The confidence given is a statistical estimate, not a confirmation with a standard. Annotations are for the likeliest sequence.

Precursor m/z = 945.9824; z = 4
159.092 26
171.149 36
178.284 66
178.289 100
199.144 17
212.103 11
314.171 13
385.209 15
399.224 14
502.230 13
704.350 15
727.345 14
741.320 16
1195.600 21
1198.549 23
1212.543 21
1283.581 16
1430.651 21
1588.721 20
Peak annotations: y(6) at 727.345 | y(10) at 1212.543 | y(11) +A at 1283.581 | y(12) +F at 1430.651 | y(14) +SA at 1588.721 | b(2) +VV at 199.144 | b(3) +D at 314.171 | b(4) +A at 385.209 | a(2) at 171.149 | internal VDAL at 399.224
Candidates:
1. VVDALVTNFHLPESTLIMLVSAFAGYQHTMNAYK (prob. 0.60)
Neutral mass: 3779.900 Da

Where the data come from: Species of origin: Escherichia coli. Anti-FLAG pulldown with TEV elution; sulfo-SDA crosslinking (50-1000 µM) with UV stimulation at 365 nm; LysC/trypsin digestion; Superdex peptide SEC fractionation; nanoLC on 50 cm EASY-Spray C18; Orbitrap Fusion Lumos DDA with HCD; xiSEARCH. Sample conditions: run type: fraction series; strain: K12; material: affinity pull-down eluate from cell lysate; genotype: SPA-tagged nusG; treatment: anti-FLAG pull-down, bait NusG; extract: sulfo-SDA crosslinked tryptic peptides, peptide size exclusion fraction; fraction: SEC fraction 05. Enzyme used for proteolysis: trypsin. Source instrument: Orbitrap Fusion Lumos.